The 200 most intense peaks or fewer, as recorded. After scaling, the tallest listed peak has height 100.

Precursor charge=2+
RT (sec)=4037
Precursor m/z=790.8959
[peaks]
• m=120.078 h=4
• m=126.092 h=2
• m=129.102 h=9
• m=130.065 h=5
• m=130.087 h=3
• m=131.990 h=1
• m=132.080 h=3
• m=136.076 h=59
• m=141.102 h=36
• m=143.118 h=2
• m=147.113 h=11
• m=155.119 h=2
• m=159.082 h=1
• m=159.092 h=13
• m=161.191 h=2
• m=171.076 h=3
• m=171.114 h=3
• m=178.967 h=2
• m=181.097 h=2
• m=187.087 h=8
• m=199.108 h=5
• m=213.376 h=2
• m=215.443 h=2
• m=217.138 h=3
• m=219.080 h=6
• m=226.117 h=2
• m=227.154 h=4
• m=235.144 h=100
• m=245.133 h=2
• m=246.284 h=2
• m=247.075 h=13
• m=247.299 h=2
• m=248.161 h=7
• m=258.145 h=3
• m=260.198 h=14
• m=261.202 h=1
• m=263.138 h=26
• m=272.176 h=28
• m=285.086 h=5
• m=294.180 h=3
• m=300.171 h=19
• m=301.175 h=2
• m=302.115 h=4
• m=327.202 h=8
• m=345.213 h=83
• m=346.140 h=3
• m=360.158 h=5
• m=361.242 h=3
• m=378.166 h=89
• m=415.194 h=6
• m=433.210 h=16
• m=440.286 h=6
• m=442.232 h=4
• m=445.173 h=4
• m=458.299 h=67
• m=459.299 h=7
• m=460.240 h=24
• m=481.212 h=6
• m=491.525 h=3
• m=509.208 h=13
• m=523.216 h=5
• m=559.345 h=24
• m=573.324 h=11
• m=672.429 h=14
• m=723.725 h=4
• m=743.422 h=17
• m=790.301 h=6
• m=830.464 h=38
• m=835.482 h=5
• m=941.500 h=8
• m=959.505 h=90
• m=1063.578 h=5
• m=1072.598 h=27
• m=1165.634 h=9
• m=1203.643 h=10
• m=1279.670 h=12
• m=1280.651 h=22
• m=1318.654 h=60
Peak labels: 129.102 y1-H2O, 130.087 y1-NH3, 136.076 Imm-Y, 143.118 internal GI-CO, 147.113 y1, 171.114 internal GI, 181.097 internal PT-H2O, 199.108 internal PT, 217.138 internal MI-CO, 219.080 internal DM-CO, 235.144 a2, 245.133 internal MI, 247.075 internal DM, 248.161 y2, 258.145 internal SGI, 263.138 b2, 327.202 y3-H2O, 345.213 y3, 360.158 b3-H2O, 378.166 b3, 442.232 y4-H2O, 460.240 y4, 481.212 a4, 509.208 b4, 573.324 y5, 743.422 y7, 830.464 y8, 941.500 y9-H2O, 959.505 y9, 1072.598 y10, 1203.643 y11, 1318.654 y12
Best match: YVDMIESGIIDPTK 99%
Elemental formula: C70H113N15O24S
Monoisotopic mass: 1579.7804 Da
Share of listed intensity explained: 66%
Source protein: Heat shock protein 60 (PF3D7_1015600, Q8IJN9)
Residues: 516-529
Organism: Plasmodium falciparum
Observed mass: 1579.777 Da
Residues the ladder does not order: Y1-V2, G8-I9

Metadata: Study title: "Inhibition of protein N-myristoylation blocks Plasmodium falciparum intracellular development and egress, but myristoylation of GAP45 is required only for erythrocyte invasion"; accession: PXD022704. Taxonomy: Plasmodium falciparum 3D7. Saponin-lysed parasites; YnMyr-labelled proteins clicked to AzTB biotin, neutravidin-enriched, reduced, alkylated, on-bead trypsin digested, StageTip desalted; nanoLC C18 50 cm, Q Exactive DDA HCD, label-free quantification. Conditions of this sample: strain: 3D7; material: schizont-stage parasites (saponin-lysed infected erythrocytes); treatment: vehicle (DMSO); time: 11 hours labelling, 34 to 45 hours post-invasion; medium: RPMI 1640 with Albumax II; extract: YnMyr-labelled proteins, neutravidin enriched. Protein digestion was performed with trypsin. Instrument: Q Exactive.